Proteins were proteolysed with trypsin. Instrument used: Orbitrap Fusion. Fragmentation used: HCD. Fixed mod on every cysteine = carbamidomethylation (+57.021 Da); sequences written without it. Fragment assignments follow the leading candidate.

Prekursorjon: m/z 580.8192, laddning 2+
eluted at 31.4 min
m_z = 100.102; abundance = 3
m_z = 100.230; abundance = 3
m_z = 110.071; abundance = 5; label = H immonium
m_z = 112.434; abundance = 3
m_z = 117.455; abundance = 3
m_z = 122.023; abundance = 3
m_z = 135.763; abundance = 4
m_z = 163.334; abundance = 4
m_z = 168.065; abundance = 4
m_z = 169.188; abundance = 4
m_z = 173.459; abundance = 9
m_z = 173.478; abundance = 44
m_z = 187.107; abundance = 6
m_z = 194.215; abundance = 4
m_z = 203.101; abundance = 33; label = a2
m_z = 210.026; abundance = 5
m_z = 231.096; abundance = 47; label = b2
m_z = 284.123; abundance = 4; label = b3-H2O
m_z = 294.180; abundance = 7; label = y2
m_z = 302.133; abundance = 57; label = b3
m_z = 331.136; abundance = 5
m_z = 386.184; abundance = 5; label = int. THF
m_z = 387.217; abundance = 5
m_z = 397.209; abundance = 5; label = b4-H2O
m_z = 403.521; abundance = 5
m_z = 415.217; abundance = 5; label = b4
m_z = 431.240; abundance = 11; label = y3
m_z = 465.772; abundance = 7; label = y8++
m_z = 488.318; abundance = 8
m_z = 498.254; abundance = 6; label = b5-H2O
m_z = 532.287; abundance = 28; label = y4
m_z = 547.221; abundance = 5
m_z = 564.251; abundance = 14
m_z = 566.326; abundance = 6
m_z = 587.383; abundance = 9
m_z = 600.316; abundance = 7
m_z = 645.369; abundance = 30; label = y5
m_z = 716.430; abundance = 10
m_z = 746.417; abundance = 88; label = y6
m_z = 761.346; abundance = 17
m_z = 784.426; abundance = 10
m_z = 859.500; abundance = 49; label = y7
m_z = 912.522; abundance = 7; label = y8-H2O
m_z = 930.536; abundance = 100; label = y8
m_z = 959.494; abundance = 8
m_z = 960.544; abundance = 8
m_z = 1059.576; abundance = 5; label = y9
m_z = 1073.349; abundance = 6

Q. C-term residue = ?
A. Lysine (K)

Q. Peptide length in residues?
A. 10 residues.

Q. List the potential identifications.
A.
#1 TEALTITHFK, 99%

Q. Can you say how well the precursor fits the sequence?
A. The calculated m/z equals 580.8191; accordingly, the error equals +0.1 ppm.